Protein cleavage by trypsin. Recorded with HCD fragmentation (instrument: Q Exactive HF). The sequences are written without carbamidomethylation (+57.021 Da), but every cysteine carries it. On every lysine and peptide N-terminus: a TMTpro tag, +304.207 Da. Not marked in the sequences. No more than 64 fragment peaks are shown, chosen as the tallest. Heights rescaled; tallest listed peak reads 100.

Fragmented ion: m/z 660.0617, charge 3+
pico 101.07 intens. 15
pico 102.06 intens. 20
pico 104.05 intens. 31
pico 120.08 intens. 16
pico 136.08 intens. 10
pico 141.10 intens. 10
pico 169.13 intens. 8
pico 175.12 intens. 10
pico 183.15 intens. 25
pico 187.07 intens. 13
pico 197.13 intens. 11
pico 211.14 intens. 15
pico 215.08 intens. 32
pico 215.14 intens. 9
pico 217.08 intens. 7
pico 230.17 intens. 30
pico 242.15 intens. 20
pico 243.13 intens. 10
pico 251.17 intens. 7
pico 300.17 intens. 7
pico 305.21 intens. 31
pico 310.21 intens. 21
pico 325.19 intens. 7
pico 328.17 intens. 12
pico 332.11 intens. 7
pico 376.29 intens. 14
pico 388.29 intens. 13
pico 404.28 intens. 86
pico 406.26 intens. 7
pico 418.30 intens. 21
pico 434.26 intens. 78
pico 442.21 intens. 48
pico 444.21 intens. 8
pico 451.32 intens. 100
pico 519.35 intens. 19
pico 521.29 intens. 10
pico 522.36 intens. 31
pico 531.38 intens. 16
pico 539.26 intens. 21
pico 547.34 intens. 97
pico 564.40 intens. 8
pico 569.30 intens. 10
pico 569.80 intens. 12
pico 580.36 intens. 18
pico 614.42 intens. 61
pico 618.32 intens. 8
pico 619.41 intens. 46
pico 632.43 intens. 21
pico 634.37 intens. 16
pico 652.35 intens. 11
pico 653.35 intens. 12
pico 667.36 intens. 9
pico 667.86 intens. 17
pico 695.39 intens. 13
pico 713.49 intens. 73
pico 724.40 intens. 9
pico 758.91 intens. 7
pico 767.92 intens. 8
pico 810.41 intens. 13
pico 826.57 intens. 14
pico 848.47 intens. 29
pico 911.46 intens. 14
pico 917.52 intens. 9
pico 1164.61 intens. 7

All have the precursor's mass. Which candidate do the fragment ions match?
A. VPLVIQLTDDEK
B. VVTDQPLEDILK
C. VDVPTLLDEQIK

A, which is VPLVIQLTDDEK. The counts of b and y ions that match are 9 for A, 3 for B and 3 for C.

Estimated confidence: 99%
Interpreted peaks: Q immonium (101.07); E immonium (102.06); cleaved tag (305.21); TDD internal (332.11); a1 (376.29); b1 (404.28); y1 (451.32); y2 (580.36); b3 (614.42); y3 (695.39); b4 (713.49); y4 (810.41); b5 (826.57); y5 (911.46)